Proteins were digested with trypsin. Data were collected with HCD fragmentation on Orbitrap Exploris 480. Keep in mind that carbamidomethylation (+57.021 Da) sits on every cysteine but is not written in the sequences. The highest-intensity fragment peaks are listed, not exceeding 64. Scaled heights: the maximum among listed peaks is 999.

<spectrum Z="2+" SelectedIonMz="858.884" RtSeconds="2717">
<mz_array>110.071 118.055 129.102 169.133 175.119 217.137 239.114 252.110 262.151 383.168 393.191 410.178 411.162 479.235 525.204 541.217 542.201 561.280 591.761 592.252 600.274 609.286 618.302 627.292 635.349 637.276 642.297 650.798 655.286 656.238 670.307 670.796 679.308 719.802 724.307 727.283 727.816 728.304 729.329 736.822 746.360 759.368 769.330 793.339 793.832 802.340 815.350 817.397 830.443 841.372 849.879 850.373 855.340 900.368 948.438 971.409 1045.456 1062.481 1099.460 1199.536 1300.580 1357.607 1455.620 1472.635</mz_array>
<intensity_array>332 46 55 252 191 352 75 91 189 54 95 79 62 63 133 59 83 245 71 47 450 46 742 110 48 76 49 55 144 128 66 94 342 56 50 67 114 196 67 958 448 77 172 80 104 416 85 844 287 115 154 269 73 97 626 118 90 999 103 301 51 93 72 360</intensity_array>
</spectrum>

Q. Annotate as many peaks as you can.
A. y10 1062.481, y14 2+ 736.822, y8 817.397, y6 618.302, y9 948.438, y11 2+ 600.274, y7 746.360, y15 2+ 802.340, y14 1472.635, a2 217.137, y13 2+ 679.308, H immonium 110.071, y11 1199.536, precursor-NH3 2+ 850.373, y5 561.280, b14 2+ 728.304, y1 175.119, y2 262.151, b7 769.330, precursor-H2O 2+ 849.879, b6 655.286, b9 971.409, y14-H2O 2+ 727.816, a6 627.292, y15-NH3 2+ 793.832, b10 1099.460, b8 900.368, y3 393.191, y13-NH3 2+ 670.796, y13 1357.607, internal-HN 252.110, y10-NH3 1045.456, y15-H2O 2+ 793.339, internal-GTHN 410.178, b6-H2O 637.276, internal-TH 239.114, b14 1455.620, y11-NH3 2+ 591.761, y7-NH3 729.329, y13-H2O 2+ 670.307, internal-N(deam)GTH 411.162, b14-NH3 2+ 719.802, y12 2+ 650.798, y12 1300.580

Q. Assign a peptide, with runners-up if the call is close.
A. IMN(deam)GTHNMAQGPAMSR (prob. 0.99)